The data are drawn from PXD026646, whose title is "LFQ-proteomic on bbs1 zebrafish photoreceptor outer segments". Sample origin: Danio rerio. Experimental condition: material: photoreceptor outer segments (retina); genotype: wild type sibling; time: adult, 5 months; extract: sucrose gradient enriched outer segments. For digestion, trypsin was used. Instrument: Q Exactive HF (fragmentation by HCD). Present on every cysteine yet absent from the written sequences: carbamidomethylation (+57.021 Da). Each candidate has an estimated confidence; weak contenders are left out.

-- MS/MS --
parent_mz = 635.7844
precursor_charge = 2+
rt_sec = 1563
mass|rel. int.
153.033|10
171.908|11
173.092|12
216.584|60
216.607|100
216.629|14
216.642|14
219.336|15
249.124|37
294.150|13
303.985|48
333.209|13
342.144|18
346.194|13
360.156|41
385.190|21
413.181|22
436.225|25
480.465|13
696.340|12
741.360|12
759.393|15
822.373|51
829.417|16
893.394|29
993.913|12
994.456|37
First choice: EFTAEQEAAM(ox)K, very high, 99%
Theoretical neutral mass: 1269.5547 Da
Matched intensity: 30%
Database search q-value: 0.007
Taxon: Danio rerio
Ion assignments: a(2) 249.124 | y(2) 294.150 | b(3)-18 360.156 | y(4) 436.225 | y(7) 822.373 | y(9) 994.456